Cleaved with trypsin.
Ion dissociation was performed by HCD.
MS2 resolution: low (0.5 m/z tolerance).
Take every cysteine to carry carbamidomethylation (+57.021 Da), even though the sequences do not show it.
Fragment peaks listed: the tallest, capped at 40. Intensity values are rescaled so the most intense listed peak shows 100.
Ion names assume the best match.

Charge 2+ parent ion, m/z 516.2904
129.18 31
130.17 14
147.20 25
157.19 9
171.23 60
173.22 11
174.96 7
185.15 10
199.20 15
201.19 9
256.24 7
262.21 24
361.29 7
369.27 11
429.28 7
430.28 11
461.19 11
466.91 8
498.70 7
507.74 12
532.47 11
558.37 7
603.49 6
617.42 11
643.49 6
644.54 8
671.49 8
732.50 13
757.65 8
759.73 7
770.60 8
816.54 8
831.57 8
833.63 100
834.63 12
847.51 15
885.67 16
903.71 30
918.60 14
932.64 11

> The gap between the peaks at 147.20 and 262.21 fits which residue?
The gap amounts to 115.01; the matching residue is aspartate (D) at residue mass 115.03.

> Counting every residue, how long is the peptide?
Number of residues: 10.

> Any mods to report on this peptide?
No.

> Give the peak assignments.
y1 147.20, y2 262.21, y3 361.29, y6 644.54, y9 903.71, b6 558.37, b7 671.49, b8 770.60, y1-H2O 129.18, b3-NH3 256.24, a7 643.49

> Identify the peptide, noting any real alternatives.
KGSDGILVDK (confidence 99%)